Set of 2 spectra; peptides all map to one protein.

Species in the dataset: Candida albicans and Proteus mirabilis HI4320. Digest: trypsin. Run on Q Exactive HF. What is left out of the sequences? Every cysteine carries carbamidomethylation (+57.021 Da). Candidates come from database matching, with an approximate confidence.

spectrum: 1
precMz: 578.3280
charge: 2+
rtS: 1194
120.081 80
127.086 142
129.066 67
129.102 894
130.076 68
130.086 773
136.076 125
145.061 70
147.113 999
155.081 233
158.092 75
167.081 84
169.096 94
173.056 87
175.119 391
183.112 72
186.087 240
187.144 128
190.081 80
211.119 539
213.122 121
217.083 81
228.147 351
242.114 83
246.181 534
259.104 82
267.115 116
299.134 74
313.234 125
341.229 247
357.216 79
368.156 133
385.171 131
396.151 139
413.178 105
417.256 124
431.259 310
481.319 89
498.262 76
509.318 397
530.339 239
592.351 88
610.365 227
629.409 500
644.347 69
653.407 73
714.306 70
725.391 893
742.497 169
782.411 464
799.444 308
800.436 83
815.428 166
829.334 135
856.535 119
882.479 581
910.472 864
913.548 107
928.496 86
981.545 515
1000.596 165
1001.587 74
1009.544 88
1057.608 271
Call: ARLPATDGQVK
Estimated confidence: very strong
Alternatives: none
Fragment annotation: 147.113: y1, 246.181: y2, 431.259: y4, 815.428: y8, 228.147: b2, 341.229: b3, 509.318: b5, 610.365: b6, 725.391: b7, 782.411: b8, 910.472: b9, 1009.544: b10, 129.102: y1-H2O, 130.086: y1-NH3, 357.216: y3-NH3, 211.119: b2-NH3, 592.351: b6-H2O, 313.234: a3, 882.479: a9, 981.545: a10, 145.061: internal DG-CO, 158.092: internal GQ-CO, 169.096: internal PA, 173.056: internal DG, 186.087: internal GQ, 217.083: internal TD, 385.171: internal PATD

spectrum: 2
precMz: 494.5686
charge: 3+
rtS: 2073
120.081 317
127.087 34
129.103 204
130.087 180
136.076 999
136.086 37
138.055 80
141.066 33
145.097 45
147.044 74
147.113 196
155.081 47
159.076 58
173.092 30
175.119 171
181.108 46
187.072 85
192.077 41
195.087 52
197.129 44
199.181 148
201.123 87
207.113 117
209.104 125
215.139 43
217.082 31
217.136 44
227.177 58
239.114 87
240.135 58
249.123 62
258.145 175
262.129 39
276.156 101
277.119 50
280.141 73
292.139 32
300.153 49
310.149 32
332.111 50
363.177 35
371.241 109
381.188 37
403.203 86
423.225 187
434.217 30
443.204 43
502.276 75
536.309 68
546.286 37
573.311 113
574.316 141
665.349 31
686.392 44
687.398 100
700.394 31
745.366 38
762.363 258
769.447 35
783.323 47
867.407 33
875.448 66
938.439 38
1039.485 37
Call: YAAHTASDEIFEK
Estimated confidence: very strong
Alternatives: none
Fragment annotation: 147.113: y1, 276.156: y2, 423.225: y3, 536.309: y4, 665.349: y5, 867.407: y7, 938.439: y8, 1039.485: y9, 443.204: b4, 129.103: y1-H2O, 130.087: y1-NH3, 258.145: y2-H2O, 762.363: y6-H2O, 207.113: a2, 141.066: internal AS-H2O, 145.097: internal TA-CO, 155.081: internal TA-H2O, 159.076: internal AS, 173.092: internal TA, 181.108: internal AH-CO, 209.104: internal AH, 239.114: internal HT, 249.123: internal FE-CO, 277.119: internal FE, 280.141: internal AAH, 292.139: internal AHT-H2O, 310.149: internal AHT, 332.111: internal SDE, 381.188: internal AAHT, 120.081: imm. F, 136.076: imm. Y

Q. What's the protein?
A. Tol-Pal system protein TolB (tolB, B4ESS4, Proteus mirabilis).

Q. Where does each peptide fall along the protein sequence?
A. YAAHTASDEIFEK (145-157), ARLPATDGQVK (414-424).

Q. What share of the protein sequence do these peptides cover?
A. Coverage = 24/432 residues = 6%.